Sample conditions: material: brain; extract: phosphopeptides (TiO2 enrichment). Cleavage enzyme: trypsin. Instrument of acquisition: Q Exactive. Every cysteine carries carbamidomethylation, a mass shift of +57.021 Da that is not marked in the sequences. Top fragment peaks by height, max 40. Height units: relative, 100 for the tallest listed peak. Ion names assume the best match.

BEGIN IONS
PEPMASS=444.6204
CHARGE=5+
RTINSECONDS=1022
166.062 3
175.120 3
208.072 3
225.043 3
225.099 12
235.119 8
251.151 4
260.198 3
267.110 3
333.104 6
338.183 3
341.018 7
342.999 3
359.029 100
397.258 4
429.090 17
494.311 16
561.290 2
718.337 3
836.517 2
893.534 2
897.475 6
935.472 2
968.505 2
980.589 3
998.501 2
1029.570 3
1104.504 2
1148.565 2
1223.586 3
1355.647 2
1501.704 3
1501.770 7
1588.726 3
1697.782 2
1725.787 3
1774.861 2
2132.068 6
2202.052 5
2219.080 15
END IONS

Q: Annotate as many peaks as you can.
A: 260.198 y2 | 397.258 y3 | 494.311 y4 | 897.475 y7 | 968.505 y8 | 1501.770 y12 | 2132.068 y17 | 225.099 b2 | 338.183 b3 | 718.337 b6 | 1104.504 b9 | 1588.726 b13 | 1725.787 b14 | 1355.647 y11-H2O | 1697.782 a14 | 2219.080 prec

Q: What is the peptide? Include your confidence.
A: SHLNHEKEEFAHEHPHLK, 99%

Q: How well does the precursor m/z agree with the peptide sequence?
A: Since the calculated m/z is 444.6206, the error works out to -0.5 ppm.

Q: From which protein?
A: Malic enzyme (LOC113108156, A0A6P6PZS2, Carassius auratus), residues 379 to 396.

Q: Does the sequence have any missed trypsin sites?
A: Number missed: 1, directly after K7.